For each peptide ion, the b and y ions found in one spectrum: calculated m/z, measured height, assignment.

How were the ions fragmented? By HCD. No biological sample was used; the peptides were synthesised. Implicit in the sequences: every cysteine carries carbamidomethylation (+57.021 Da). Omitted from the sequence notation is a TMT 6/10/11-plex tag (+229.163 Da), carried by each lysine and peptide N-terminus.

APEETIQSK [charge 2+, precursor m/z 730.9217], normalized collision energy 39
301.207 [100] b1;
376.276 [24] y1;
398.260 [3] b2;
463.308 [39] y2;
527.303 [13] b3;
580.822 [5] y8^2;
591.366 [42] y3;
656.345 [19] b4;
704.450 [20] y4;
757.393 [21] b5;
805.498 [19] y5;
870.477 [12] b6;
934.541 [13] y6;
998.536 [10] b7;
1063.583 [5] y7;
1085.568 [4] b8;
1160.636 [53] y8

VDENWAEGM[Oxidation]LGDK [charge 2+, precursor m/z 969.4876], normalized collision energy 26
329.239 [21] b1;
376.276 [100] y1;
444.266 [41] b2;
491.303 [6] y2;
548.324 [18] y3;
573.308 [18] b3;
661.408 [11] y4;
687.351 [16] b4;
808.444 [5] y5;
865.465 [22] y6;
873.430 [20] b5;
944.468 [16] b6;
994.508 [10] y7;
1065.545 [12] y8;
1073.510 [26] b7;
1130.532 [4] b8;
1251.624 [5] y9;
1365.667 [5] y10;
1447.672 [1] b11;
1494.710 [7] y11;
1562.699 [18] b12;
1609.737 [4] y12

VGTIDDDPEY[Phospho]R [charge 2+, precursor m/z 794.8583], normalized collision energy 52
175.119 [100] y1;
329.239 [40] b1;
386.260 [39] b2;
418.149 [93] y2;
487.308 [35] b3;
547.191 [3] y3;
600.392 [5] b4;
644.244 [64] y4;
715.419 [8] b5;
830.446 [5] b6;
945.473 [6] b7

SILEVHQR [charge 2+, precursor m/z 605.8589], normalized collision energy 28
175.119 [88] y1;
303.178 [19] y2;
317.202 [29] b1;
430.286 [34] b2;
440.236 [12] y3;
454.774 [17] b6^2;
518.803 [36] b7^2;
539.305 [100] y4;
543.370 [18] b3;
668.347 [25] y5;
672.413 [100] b4;
771.481 [42] b5;
781.432 [39] y6;
894.516 [29] y7;
908.540 [31] b6;
1036.599 [39] b7

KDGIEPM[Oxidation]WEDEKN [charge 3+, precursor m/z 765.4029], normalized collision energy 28
133.061 [2] y1;
294.218 [3] b1^2;
351.731 [55] b2^2;
380.242 [4] b3^2;
436.784 [13] b4^2;
490.319 [9] y2;
501.305 [100] b5^2;
525.259 [2] y6^2;
549.832 [10] b6^2;
587.428 [4] b1;
598.776 [2] y7^2;
619.361 [18] y3;
623.349 [26] b7^2;
647.303 [48] y8^2;
702.455 [4] b2;
716.389 [13] b8^2;
734.388 [23] y4;
780.910 [15] b9^2;
838.424 [17] b10^2;
863.431 [15] y5;
872.561 [7] b4;
902.945 [3] b11^2;
1001.603 [34] b5;
1049.510 [14] y6;
1293.598 [10] y8;
1422.641 [2] y9;
1592.746 [3] y11

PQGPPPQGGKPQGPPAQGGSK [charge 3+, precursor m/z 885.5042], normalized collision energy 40
327.223 [4] b1;
376.276 [24] y1;
437.253 [4] y7^2;
455.282 [76] b2;
463.308 [16] y2;
485.780 [20] y8^2;
512.303 [100] b3;
520.329 [21] y3;
577.351 [65] y4;
609.356 [30] b4;
626.846 [3] y11^2;
701.914 [45] b10^2;
705.409 [27] y5;
706.409 [17] b5;
750.440 [3] b11^2;
776.446 [15] y6;
805.475 [3] y12^2;
814.470 [19] b12^2;
833.986 [2] y13^2;
842.980 [15] b13^2;
862.496 [6] y14^2;
873.499 [47] y7;
891.507 [12] b14^2;
926.526 [2] y15^2;
931.520 [16] b7;
970.552 [59] y8;
975.052 [7] y16^2;
975.552 [12] b16^2;
988.541 [8] b8;
1023.578 [15] y17^2;
1027.573 [52] y9;
1045.563 [18] b9;
1072.105 [7] y18^2;
1100.616 [4] y19^2;
1155.632 [7] y10;
1252.685 [54] y11;
1402.821 [7] b10